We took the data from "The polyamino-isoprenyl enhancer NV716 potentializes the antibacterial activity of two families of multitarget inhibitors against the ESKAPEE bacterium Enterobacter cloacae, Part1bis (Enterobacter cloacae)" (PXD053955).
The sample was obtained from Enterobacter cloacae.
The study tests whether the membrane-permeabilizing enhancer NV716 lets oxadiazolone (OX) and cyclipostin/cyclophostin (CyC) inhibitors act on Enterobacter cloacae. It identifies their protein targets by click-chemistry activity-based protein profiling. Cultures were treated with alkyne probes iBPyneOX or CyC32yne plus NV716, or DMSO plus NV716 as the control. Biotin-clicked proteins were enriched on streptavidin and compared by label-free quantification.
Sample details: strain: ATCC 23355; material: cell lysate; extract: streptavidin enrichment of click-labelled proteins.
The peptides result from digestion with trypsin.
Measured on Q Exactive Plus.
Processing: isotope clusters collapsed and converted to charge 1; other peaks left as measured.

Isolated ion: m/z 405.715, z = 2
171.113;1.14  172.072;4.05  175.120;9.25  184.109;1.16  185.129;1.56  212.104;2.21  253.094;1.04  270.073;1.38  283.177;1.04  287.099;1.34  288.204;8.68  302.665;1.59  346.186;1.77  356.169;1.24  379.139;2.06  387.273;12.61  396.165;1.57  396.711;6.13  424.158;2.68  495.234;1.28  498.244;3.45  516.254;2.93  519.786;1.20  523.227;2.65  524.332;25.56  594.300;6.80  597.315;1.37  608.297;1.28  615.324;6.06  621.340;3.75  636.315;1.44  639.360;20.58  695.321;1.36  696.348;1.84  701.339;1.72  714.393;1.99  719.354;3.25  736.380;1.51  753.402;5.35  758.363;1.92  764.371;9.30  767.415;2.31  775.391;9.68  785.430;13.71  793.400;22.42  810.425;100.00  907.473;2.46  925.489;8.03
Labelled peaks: 810.425: precursor, 524.332: y4, 639.360: y5, 387.273: y3, 175.120: y1, 288.204: y2, 396.711: precursor-H2O++, 753.402: y6, 172.072: b2, 424.158: b4, 523.227: b5, 396.165: a4, 736.380: y6-NH3, 636.315: b6, 270.073: b3-NH3, 287.099: b3, 495.234: a5
Top candidate: GNDHVLR, 99%
PTMs: none
Molecular formula: C33H55N13O11
Calculated mass: 809.4144 Da
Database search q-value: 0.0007
Measured neutral mass: 809.415 Da
Stretches of unproven order: none